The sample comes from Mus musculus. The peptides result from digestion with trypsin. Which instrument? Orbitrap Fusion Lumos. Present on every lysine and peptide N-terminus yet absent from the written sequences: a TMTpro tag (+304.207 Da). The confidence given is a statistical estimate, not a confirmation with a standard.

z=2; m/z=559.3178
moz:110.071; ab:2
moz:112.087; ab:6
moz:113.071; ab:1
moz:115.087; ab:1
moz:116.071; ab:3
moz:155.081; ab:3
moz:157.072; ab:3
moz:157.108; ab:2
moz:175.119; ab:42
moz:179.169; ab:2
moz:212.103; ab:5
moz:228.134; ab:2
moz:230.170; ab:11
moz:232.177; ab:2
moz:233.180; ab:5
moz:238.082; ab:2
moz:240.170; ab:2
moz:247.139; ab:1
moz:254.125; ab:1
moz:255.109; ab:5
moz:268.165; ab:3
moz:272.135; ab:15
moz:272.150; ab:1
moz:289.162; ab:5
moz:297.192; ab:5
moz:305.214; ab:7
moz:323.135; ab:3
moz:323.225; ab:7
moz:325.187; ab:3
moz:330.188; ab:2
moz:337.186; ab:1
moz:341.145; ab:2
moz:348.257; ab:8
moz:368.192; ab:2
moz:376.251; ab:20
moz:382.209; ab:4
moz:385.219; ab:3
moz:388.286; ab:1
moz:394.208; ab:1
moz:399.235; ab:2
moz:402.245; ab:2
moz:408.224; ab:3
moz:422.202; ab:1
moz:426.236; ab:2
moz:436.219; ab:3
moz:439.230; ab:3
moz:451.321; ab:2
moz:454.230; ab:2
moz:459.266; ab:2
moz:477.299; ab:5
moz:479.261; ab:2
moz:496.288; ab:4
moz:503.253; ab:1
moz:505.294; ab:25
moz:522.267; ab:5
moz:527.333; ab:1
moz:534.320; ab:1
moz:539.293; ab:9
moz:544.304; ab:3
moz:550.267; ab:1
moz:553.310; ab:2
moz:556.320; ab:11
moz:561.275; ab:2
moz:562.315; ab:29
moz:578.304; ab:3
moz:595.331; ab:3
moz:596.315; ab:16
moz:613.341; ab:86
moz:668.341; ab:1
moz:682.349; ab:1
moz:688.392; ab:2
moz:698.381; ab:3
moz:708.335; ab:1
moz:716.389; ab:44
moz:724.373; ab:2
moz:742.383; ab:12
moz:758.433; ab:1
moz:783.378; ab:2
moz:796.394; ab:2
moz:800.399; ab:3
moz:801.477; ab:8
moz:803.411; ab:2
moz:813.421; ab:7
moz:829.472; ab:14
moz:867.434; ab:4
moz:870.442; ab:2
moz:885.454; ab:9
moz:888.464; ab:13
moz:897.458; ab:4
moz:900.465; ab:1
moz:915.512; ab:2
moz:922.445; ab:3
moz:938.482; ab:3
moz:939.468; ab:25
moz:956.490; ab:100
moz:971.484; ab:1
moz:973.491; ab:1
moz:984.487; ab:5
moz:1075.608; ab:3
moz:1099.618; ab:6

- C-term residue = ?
  R, that is, arginine.

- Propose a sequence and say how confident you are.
  AEGPGLNR
Probability correct: 0.99

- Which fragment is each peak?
  Imm-R-17 112.087
int(GP) 155.081
y1-18 157.108
y1 175.119
int(GPG) 212.103
int(LN) 228.134
int(PGL) 268.165
y2-17 272.135
y2 289.162
cleaved tag 305.214
int(GPGL) 325.187
int(EGPG) 341.145
a1 348.257
b1 376.251
int(PGLN) 382.209
y3-17 385.219
y3 402.245
y4 459.266
a2 477.299
b2 505.294
a3 534.320
y5-17 539.293
b3-18 544.304
y5 556.320
b3 562.315
y6-17 596.315
y6 613.341
a5 688.392
b5-18 698.381
b5 716.389
y7-18 724.373
y7 742.383
a6 801.477
b6 829.472

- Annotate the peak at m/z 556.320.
  The signal at m/z 556.320 is annotated y5: the last 5 residues (PGLNR), charge 1+.

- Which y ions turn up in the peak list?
  y1, y2, y3, y4, y5, y6 and y7.